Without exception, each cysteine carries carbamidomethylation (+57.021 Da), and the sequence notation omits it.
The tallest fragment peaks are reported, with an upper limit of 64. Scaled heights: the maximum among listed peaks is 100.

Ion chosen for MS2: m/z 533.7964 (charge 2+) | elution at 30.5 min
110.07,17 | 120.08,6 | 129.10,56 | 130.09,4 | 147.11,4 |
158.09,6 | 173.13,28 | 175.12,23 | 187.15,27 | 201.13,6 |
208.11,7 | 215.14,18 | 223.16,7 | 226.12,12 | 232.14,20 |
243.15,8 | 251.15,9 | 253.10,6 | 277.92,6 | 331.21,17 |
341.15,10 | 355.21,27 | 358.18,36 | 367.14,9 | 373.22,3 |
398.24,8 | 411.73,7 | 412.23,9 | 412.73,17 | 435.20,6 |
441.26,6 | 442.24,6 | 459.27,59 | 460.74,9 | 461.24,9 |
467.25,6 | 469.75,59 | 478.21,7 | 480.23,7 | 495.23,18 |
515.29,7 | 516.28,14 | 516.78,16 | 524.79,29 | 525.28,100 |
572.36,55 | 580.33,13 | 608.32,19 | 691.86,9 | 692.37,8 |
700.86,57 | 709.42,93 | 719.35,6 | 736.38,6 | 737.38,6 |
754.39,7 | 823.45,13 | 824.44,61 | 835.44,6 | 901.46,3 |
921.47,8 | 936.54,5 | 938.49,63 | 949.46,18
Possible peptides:
1. KNDHIQVGR | 0.99
PTMs: none; Formula: C44H75N17O14; Calculated mass: 1065.5679 Da; Precursor error: +9.7 ppm; Explained intensity: 70%; Backbone bonds with an ion: 8 of 8; Taxon: Homo sapiens; Stretches of unproven order: none
Identified fragments:
imm(H): 110.07
y1-NH3+: 158.09
y1+: 175.12
int HI-CO: 223.16
b2-NH3+: 226.12
y2+: 232.14
b2+: 243.15
int HI: 251.15
int DH: 253.10
y3+: 331.21
b3-NH3+: 341.15
y6++: 355.21
b3+: 358.18
int NDH: 367.14
y7++: 412.73
y4-H2O+: 441.26
y4-NH3+: 442.24
y4+: 459.27
y8-H2O++: 460.74
y8-NH3++: 461.24
y8++: 469.75
b4-NH3+: 478.21
int NDHI: 480.23
b4+: 495.23
precursor-H2O++: 524.79
precursor-NH3++: 525.28
y5+: 572.36
a5+: 580.33
b5+: 608.32
y6+: 709.42
b6-NH3+: 719.35
b6+: 736.38
y7+: 824.44
b7+: 835.44
y8+: 938.49

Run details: Derived from Homo sapiens. Fragmentation was done with HCD.